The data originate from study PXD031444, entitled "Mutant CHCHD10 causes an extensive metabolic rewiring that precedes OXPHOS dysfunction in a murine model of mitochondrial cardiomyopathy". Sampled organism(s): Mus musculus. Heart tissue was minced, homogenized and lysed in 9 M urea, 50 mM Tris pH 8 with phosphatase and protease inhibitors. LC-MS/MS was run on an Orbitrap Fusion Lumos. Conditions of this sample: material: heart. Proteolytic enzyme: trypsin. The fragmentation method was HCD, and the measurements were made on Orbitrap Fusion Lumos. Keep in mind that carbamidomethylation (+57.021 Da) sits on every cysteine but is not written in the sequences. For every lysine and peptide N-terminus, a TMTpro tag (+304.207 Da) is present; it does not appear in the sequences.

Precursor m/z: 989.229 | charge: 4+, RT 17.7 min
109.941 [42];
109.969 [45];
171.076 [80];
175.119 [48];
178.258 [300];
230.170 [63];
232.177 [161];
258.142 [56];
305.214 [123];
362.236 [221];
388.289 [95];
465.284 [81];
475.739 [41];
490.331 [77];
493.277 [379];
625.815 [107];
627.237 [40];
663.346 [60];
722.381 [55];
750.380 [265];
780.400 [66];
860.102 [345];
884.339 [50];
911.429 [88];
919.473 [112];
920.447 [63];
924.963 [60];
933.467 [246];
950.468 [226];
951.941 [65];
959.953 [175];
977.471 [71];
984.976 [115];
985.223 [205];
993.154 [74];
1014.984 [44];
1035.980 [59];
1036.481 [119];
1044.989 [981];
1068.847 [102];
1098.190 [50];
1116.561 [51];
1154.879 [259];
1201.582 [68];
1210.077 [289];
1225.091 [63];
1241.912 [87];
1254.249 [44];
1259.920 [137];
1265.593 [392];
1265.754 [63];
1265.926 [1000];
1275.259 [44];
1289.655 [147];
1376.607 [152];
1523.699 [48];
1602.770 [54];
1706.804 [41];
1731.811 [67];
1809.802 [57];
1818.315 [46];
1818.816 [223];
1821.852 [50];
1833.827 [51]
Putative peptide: GMP[Oxidation]GSP[Oxidation]GGP[Oxidation]GNDGKP[Oxidation]GPP[Oxidation]GSQGESGRP[Oxidation]GPP[Oxidation]GPSGPR - 0.40; else something unlisted - 0.60
Measured neutral mass: 3952.887 Da
What each peak is:
109.941 [42] ?;
109.969 [45] ?;
171.076 [80] int(P[Oxidation]G);
175.119 [48] y1;
178.258 [300] ?;
230.170 [63] ?;
232.177 [161] ?;
258.142 [56] ?;
305.214 [123] tag ion;
362.236 [221] b1;
388.289 [95] ?;
465.284 [81] a2;
475.739 [41] y10++;
490.331 [77] int(GK);
493.277 [379] b2;
625.815 [107] y13++;
627.237 [40] ?;
663.346 [60] b4;
722.381 [55] a5;
750.380 [265] b5;
780.400 [66] y8;
860.102 [345] y24+++;
884.339 [50] ?;
911.429 [88] y19++;
919.473 [112] ?;
920.447 [63] b7;
924.963 [60] b14-NH3++;
933.467 [246] b14++;
950.468 [226] y10;
951.941 [65] ?;
959.953 [175] y20++;
977.471 [71] b8;
984.976 [115] p-NH3++++;
985.223 [205] p-NH3++++ M+1;
993.154 [74] y28+++;
1014.984 [44] ?;
1035.980 [59] y22-H2O++;
1036.481 [119] y22-NH3++;
1044.989 [981] y22++;
1068.847 [102] y31+++;
1098.190 [50] ?;
1116.561 [51] ?;
1154.879 [259] ?;
1201.582 [68] ?;
1210.077 [289] ?;
1225.091 [63] ?;
1241.912 [87] ?;
1254.249 [44] ?;
1259.920 [137] ?;
1265.593 [392] ?;
1265.754 [63] ?;
1265.926 [1000] ?;
1275.259 [44] ?;
1289.655 [147] y24++;
1376.607 [152] b12;
1523.699 [48] ?;
1602.770 [54] y31++;
1706.804 [41] ?;
1731.811 [67] ?;
1809.802 [57] ?;
1818.315 [46] ?;
1818.816 [223] ?;
1821.852 [50] y19;
1833.827 [51] ?